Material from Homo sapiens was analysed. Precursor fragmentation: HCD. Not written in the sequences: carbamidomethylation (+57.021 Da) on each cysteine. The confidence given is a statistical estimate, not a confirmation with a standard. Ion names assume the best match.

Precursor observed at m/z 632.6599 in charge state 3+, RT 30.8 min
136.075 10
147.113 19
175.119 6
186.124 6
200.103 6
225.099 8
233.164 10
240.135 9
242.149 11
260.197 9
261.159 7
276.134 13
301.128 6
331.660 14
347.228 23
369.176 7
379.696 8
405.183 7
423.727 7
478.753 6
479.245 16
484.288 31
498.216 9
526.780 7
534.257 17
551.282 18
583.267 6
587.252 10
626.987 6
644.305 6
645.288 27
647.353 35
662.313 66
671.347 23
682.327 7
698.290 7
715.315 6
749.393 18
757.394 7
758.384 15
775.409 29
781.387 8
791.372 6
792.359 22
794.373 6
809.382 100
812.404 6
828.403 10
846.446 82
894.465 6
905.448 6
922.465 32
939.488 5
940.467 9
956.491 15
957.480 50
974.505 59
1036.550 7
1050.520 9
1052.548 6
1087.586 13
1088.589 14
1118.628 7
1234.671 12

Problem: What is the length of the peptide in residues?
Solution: 15 residues in total.

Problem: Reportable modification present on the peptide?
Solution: No, there is none to report.

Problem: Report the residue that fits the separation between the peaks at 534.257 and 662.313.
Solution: The spacing comes out at 128.056. That corresponds to glutamine (Q), residue mass 128.059.

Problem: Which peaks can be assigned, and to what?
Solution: 136.075 imm. Y, 147.113 y1, 200.103 internal QA, 225.099 internal HS, 233.164 internal FL-CO, 240.135 b2-H2O, 242.149 internal LQ, 260.197 y2, 261.159 internal FL, 276.134 internal FQ, 301.128 internal YH, 331.660 b5++, 347.228 y3, 369.176 b3-H2O, 379.696 y6-NH3++, 423.727 y7++, 478.753 y8-H2O++, 479.245 y8-NH3++, 484.288 y4, 534.257 b4, 626.987 p-NH3+++, 644.305 b5-H2O, 645.288 b5-NH3, 647.353 y5, 662.313 b5, 757.394 y6-H2O, 758.384 y6-NH3, 775.409 y6, 781.387 a6, 791.372 b6-H2O, 792.359 b6-NH3, 809.382 b6, 846.446 y7, 894.465 a7, 905.448 b7-NH3, 922.465 b7, 956.491 y8-H2O, 957.480 y8-NH3, 974.505 y8, 1050.520 b8, 1087.586 y9, 1088.589 y9 M+1

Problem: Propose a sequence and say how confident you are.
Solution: KEEFQFLQAQYHSLK
Assignment confidence: firm, 99%